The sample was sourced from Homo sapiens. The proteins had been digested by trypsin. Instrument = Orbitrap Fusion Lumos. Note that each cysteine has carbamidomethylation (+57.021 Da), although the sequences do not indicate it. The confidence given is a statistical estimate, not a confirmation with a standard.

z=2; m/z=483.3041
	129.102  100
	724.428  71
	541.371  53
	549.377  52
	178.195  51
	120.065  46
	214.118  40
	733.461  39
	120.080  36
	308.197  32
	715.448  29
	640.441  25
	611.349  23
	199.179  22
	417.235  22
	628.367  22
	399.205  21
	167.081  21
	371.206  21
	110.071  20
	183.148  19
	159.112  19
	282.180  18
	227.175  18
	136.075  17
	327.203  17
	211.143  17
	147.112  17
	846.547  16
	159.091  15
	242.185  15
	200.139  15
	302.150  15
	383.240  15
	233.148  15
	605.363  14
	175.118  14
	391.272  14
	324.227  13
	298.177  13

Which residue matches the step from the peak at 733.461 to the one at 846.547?
They sit 113.086 apart, and that matches leucine or isoleucine (L/I) (residue mass 113.084).

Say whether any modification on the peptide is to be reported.
Negative.

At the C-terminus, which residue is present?
T (threonine).

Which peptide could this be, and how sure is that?
KLPPLPSLT [highly likely]

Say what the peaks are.
y1	120.065
y2	233.148
b2	242.185
internal LPS	298.177
internal LPP	308.197
y4	417.235
b5	549.377
internal PPLPSL	605.363
b7-H2O	715.448
y7	724.428
b7	733.461
b8	846.547